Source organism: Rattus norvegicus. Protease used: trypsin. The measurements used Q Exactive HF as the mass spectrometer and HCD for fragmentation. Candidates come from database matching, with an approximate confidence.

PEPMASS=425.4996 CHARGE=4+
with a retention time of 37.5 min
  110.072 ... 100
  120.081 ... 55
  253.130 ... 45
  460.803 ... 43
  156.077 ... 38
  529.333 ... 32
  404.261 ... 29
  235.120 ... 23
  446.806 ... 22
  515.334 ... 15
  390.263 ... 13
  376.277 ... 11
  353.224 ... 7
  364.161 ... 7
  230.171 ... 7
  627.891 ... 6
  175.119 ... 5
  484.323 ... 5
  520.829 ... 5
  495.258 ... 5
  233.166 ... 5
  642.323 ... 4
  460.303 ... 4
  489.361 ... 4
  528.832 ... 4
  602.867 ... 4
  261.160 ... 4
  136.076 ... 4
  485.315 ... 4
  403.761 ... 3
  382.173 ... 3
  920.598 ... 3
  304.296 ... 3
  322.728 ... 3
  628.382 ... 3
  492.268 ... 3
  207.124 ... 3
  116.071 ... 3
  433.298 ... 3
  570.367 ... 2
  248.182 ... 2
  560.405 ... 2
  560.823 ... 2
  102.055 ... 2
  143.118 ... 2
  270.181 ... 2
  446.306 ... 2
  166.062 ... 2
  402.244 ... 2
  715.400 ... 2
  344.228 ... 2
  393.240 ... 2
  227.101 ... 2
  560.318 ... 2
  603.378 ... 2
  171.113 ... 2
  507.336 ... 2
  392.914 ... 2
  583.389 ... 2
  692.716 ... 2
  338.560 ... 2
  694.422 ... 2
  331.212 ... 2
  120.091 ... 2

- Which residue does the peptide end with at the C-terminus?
  It is histidine (H).

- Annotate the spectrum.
  immonium E: 102.055
immonium H: 110.072
immonium F: 120.081
immonium Y: 136.076
y1+: 156.077
int EP: 227.101
tag ion: 230.171
int FL-CO: 233.166
y2-H2O+: 235.120
y2+: 253.130
int FL: 261.160
b2++: 322.728
b5+++: 353.224
y3-H2O+: 364.161
y3+: 382.173
b6+++: 402.244
b3++: 404.261
b4++: 460.803
y4+: 495.258
b5++: 529.333
b6++: 602.867
y5+: 642.323
b4+: 920.598

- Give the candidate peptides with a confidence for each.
  (+229.16)-K(+229.16)GYLHFLEPH, 0.99

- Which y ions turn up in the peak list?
  y1, y2, y3, y4 and y5.

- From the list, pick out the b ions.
  b2, b3, b4, b5 and b6.

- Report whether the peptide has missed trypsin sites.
  Total missed: 1 (after K1).

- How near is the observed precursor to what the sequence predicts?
  Using the theoretical m/z of 425.4988, one obtains an error of +2.0 ppm.